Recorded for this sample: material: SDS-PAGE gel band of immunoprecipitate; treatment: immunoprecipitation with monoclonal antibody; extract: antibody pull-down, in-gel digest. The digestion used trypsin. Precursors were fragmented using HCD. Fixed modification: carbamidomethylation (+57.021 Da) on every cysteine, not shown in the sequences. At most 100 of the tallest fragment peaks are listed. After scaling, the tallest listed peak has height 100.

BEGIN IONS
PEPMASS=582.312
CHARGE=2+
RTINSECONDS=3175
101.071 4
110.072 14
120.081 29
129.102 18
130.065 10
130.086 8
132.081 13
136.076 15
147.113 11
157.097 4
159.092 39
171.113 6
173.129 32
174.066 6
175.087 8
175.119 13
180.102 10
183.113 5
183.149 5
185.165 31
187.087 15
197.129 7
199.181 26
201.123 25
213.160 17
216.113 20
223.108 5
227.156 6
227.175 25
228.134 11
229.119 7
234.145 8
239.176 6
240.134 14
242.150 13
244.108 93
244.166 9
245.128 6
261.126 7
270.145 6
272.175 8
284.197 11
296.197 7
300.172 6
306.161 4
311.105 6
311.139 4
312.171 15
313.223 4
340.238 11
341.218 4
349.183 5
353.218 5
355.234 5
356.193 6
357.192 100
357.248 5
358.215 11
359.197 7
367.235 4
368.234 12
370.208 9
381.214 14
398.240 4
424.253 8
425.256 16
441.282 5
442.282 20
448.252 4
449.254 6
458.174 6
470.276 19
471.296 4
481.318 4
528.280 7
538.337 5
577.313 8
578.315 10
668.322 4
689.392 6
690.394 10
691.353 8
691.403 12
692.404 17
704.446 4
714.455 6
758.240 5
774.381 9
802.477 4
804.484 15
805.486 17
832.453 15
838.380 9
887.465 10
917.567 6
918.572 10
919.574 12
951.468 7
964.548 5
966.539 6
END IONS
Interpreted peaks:
147.11  y1
234.15  y2
381.21  y3
528.28  y4
838.38  y6
951.47  y7
213.16  b2
129.10  y1-H2O
130.09  y1-NH3
774.38  y6-CH4SO
887.47  y7-CH4SO
185.17  a2
120.08  F immonium
136.08  Y immonium
Proposed sequence: VLIM[Oxidation]YFFSK
Assignment confidence: good
Not ruled out: none found
Mods: oxidation on M4
Calculated monoisotopic mass: 1162.6097 Da
Intensity explained: 16%
Backbone bonds with an ion: 6 of 8
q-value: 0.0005
Taxon: Homo sapiens
Observed mass: 1162.609 Da